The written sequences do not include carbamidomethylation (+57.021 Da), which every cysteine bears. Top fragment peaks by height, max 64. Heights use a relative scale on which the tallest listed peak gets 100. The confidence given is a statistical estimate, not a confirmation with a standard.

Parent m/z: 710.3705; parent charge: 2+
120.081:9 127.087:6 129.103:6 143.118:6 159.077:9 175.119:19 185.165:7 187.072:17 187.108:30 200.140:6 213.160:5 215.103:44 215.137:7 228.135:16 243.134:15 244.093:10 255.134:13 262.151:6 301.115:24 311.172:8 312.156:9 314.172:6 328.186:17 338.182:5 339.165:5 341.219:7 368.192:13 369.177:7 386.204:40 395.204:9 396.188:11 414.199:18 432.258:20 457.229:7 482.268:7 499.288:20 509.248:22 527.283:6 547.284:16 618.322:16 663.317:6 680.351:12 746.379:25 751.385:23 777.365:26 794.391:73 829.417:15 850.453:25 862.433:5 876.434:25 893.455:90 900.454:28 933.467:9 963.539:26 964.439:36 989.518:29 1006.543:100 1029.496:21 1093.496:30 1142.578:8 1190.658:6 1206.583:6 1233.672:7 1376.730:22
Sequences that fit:
* GEGGILVNK[+43.0058]NGYR (90%)
PTMs: carbamylation on K9
Calculated monoisotopic mass: 1418.7266 Da
Mass error: -0.1 ppm
Explained intensity: 52%
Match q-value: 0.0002
Peak identities:
a2 159.077
y1 175.119
internal LV-28 185.165
b2 187.072
internal LV 213.160
internal GGI 228.135
b3 244.093
b4 301.115
y2 338.182
internal GGIL 341.219
a5 386.204
y3 395.204
b5-18 396.188
b5 414.199
a6 499.288
y4 509.248
b6 527.283
y5-17 663.317
y5 680.351
y6-17 777.365
y6 794.391
y7-17 876.434
y7 893.455
y8-17 989.518
y8 1006.543
y11 1233.672

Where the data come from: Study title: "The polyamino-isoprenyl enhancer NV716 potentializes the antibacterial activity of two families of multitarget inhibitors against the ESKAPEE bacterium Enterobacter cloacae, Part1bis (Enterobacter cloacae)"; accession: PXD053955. The sample was sourced from Enterobacter cloacae. Sample details: strain: ATCC 23355; material: cell lysate; extract: streptavidin enrichment of click-labelled proteins. The digest was prepared with trypsin. Acquisition was done on Q Exactive Plus. Multiply charged fragments may be listed at their singly charged m/z, since the data were charge-deconvoluted.